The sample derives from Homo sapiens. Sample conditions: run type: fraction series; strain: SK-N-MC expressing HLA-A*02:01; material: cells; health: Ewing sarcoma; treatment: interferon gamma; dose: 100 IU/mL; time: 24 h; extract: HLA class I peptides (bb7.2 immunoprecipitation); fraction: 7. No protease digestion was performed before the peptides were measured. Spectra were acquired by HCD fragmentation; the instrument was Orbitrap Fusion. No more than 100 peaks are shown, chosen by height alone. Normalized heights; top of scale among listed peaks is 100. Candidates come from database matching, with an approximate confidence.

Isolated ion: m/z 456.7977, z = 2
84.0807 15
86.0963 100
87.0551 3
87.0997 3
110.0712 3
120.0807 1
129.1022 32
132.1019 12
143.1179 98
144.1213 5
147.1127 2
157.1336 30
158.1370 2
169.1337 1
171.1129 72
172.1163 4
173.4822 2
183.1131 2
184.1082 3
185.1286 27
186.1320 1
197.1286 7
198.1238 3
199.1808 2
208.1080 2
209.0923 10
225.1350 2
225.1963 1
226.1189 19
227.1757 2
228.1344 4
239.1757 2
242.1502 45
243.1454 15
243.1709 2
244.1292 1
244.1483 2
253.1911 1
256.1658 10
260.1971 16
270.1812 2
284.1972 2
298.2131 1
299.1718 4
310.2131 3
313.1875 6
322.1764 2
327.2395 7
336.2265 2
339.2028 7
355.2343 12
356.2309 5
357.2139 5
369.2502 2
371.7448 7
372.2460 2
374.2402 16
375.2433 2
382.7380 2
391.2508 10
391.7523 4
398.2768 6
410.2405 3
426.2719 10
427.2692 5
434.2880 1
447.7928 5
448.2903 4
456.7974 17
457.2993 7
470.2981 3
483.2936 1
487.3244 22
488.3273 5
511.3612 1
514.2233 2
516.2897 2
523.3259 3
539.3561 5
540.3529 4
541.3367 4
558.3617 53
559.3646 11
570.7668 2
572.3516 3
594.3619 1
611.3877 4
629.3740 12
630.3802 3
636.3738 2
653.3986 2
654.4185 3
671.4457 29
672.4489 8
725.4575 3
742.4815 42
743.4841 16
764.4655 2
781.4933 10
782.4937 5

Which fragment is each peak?
132.10 y1, 260.20 y2, 374.24 y3, 487.32 y4, 558.36 y5, 671.45 y6, 336.23 y6²⁺, 742.48 y7, 371.74 y7²⁺, 171.11 b2, 242.15 b3, 355.23 b4, 426.27 b5, 539.36 b6, 653.40 b7, 781.49 b8, 391.25 b8²⁺, 243.17 y2-NH3, 356.23 y3-H2O, 357.21 y3-NH3, 470.30 y4-NH3, 541.34 y5-NH3, 654.42 y6-NH3, 725.46 y7-NH3, 636.37 b7-NH3, 764.47 b8-NH3, 382.74 b8-NH3²⁺, 143.12 a2, 327.24 a4, 398.28 a5, 511.36 a6, 447.79 precursor-H2O²⁺, 456.80 precursor²⁺, 157.13 LA-CO internal, 185.13 LA internal, 228.13 LN internal, 243.15 NK internal, 256.17 ALA internal, 298.21 LAL internal, 299.17 ALN internal, 369.25 LALA internal, 427.27 ALNK internal, 84.08 immonium K-NH3, 86.10 immonium L/I, 87.06 immonium N, 87.10 immonium L/I M+1, 144.12 a2 M+1, 158.14 LA-CO internal M+1, 172.12 b2 M+1, 186.13 LA internal M+1, 244.15 NK internal M+1, 372.25 y7²⁺ M+1, 375.24 y3 M+1, 391.75 b8²⁺ M+1, 448.29 precursor-H2O²⁺ M+1, 457.30 precursor²⁺ M+1, 488.33 y4 M+1, 559.36 y5 M+1, 672.45 y6 M+1, 743.48 y7 M+1, 782.49 b8 M+1

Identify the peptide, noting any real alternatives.
GLALALNKL
Posterior probability: 99%

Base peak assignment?
Peak m/z 86.0963 -> immonium L/I: the immonium ion of leucine or isoleucine.

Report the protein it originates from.
Stalled ribosome sensor GCN1 (GCN1, Q92616), residues 1236 to 1244.

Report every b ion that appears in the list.
b2, b3, b4, b5, b6, b7 and b8.

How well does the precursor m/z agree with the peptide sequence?
The deviation from the calculated m/z of 456.7975 is +0.5 ppm.